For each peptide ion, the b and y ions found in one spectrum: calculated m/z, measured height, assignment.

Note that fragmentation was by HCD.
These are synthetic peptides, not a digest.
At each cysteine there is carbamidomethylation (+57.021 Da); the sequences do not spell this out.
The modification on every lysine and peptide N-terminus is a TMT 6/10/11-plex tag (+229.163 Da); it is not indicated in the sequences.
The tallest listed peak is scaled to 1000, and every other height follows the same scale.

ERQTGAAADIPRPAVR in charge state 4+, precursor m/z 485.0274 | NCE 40
(565.2936,1000) [b9²⁺]
(404.7612,790) [y7²⁺]
(175.1190,380) [y1]
(442.2773,370) [y4]
(472.2616,190) [b7²⁺]
(348.2192,140) [y6²⁺]
(507.7801,130) [b8²⁺]
(597.3411,130) [y12²⁺]
(533.3118,110) [y10²⁺]
(436.7430,90) [b6²⁺]
(258.1606,80) [b2²⁺]
(515.3139,80) [b2]
(647.8649,70) [y13²⁺]
(1129.5800,70) [b9]
(359.2128,60) [b1]
(497.7932,60) [y9²⁺]
(499.2775,50) [b12³⁺]
(568.8304,50) [y11²⁺]
(555.3074,40) [b14³⁺]
(621.8356,40) [b10²⁺]
(401.2245,30) [b5²⁺]
(462.2747,30) [y8²⁺]
(695.4311,30) [y6]
(221.6423,20) [y4²⁺]
(274.1874,20) [y2]
(322.1899,20) [b3²⁺]
(345.2245,20) [y3]
(588.3303,20) [b15³⁺]
(872.4788,20) [b6]
(943.5159,20) [b7]
(299.6928,10) [y5²⁺]
(372.7137,10) [b4²⁺]
(531.6284,10) [b13³⁺]
(670.3620,10) [b11²⁺]
(711.8942,10) [y14²⁺]
(789.9448,10) [y15²⁺]

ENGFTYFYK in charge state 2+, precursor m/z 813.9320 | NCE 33
(376.2757,1000) [y1]
(359.2128,920) [b1]
(539.3391,910) [y2]
(686.4075,720) [y3]
(778.3933,620) [b5]
(677.3456,580) [b4]
(849.4708,580) [y4]
(950.5185,470) [y5]
(941.4566,460) [b6]
(1088.5250,450) [b7]
(473.2557,440) [b2]
(1268.6512,420) [y8]
(530.2772,340) [b3]
(1251.5884,280) [b8]
(1154.6084,230) [y7]
(1097.5869,180) [y6]

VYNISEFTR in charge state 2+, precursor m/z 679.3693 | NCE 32
(1029.5000,1000) [y8]
(175.1190,920) [y1]
(329.2386,900) [b1]
(935.5035,740) [b6]
(606.3448,440) [b3]
(423.2350,370) [y3]
(719.4290,320) [b4]
(866.4366,280) [y7]
(1082.5720,280) [b7]
(806.4610,260) [b5]
(1183.6196,230) [b8]
(492.3019,190) [b2]
(639.3097,120) [y5]
(752.3937,100) [y6]
(276.1666,90) [y2]

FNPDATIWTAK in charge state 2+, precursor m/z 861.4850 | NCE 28
(491.2816,1000) [b2]
(703.3613,680) [b4]
(377.2386,550) [b1]
(734.4398,510) [y4]
(376.2757,420) [y1]
(1019.6087,380) [y7]
(548.3605,350) [y3]
(1231.6884,340) [y9]
(447.3128,320) [y2]
(988.5301,250) [b7]
(875.4460,200) [b6]
(847.5239,170) [y5]
(774.3984,160) [b5]
(1345.7313,150) [y10]
(948.5716,130) [y6]
(1174.6094,90) [b8]
(1275.6571,60) [b9]
(588.3343,50) [b3]
(1134.6356,40) [y8]
(673.3693,20) [y10²⁺]

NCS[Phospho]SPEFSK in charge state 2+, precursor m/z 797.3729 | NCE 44
(344.2131,1000) [b1]
(376.2757,540) [y1]
(463.3078,510) [y2]
(610.3762,440) [y3]
(504.2438,390) [b2]
(836.4716,390) [y5]
(923.5035,100) [y6]
(739.4188,80) [y4]